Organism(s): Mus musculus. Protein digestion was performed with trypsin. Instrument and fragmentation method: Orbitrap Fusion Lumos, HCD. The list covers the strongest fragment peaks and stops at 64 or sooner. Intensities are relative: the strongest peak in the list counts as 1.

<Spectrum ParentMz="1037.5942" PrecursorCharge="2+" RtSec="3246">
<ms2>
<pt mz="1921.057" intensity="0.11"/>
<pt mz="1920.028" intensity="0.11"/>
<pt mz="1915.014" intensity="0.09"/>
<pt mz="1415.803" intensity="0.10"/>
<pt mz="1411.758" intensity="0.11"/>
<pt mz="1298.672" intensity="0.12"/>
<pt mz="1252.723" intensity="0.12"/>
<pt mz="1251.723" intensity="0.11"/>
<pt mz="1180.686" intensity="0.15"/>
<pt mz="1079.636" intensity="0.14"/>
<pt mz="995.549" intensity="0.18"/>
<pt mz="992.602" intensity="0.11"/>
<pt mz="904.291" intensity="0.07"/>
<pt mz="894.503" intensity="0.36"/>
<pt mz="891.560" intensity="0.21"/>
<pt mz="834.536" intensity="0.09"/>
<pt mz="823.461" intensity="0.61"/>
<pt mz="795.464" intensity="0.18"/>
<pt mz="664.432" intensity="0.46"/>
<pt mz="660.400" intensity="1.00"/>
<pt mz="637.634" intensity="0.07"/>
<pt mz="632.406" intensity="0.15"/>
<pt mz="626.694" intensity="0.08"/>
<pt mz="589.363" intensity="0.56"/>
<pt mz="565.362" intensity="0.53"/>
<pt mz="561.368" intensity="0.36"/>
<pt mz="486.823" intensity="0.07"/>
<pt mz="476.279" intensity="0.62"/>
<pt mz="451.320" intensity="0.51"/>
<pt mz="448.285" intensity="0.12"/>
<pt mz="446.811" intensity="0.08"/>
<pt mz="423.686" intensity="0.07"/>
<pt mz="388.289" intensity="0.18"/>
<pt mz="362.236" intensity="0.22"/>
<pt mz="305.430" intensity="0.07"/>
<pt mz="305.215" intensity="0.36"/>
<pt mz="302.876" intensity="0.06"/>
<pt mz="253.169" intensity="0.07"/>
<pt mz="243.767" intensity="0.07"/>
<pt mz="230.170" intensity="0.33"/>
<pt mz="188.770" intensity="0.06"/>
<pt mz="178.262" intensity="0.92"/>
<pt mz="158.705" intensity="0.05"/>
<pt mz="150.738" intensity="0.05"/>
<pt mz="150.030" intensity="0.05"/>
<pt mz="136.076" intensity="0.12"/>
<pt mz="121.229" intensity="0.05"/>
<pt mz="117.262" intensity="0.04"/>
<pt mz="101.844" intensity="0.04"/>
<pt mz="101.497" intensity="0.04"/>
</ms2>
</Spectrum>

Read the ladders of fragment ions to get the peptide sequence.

The precursor ion (m/z 1037.5942, charge 2+) has a neutral mass of 2073.174 Da.

y series, reading in from the C-terminus, initial value water plus a proton (19.018):
y1 451.320: +432.302 = K(+304.21)
y2 565.362: +114.042 = N
y3 664.432: +99.070 = V
y5 834.536: +170.104 = possibly A + V, or G + L/I
y6 891.560: +57.024 = G
y7 992.602: +101.042 = T
y8 1079.636: +87.034 = S
y9 1180.686: +101.050 = T
y10 1251.723: +71.037 = A
Between the last y ion and the whole peptide (MH+): 822.46 = a stretch of undetermined residues

From a start of one proton (1.007), the b ions read from the N-terminal end:
b1 362.236: +361.229 = G with the terminal +304.21
b2 476.279: +114.043 = N
b3 589.363: +113.084 = L/I
b4 660.400: +71.037 = A
b5 823.461: +163.061 = Y
b6 894.503: +71.042 = A
b7 995.549: +101.046 = T

Putting the steps together: (tmtpro)-GNLAYATSTG[170.104 Da]VNK(tmtpro). This is not a full sequence. Any L could be I.

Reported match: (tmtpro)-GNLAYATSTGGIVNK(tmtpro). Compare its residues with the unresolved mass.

GI weighs 170.106, for the gap of 170.104.
Total: 2073.172 Da calculated, 2073.174 Da from the precursor.

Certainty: 99%
Peak annotations: 136.076 immonium Y, 305.215 cleaved tag, 362.236 b1, 448.285 a2, 451.320 y1, 476.279 b2, 561.368 a3, 565.362 y2, 589.363 b3, 632.406 a4, 660.400 b4, 664.432 y3, 795.464 a5, 823.461 b5, 834.536 y5, 891.560 y6, 894.503 b6, 992.602 y7, 995.549 b7, 1079.636 y8, 1180.686 y9, 1251.723 y10, 1252.723 y10 M+1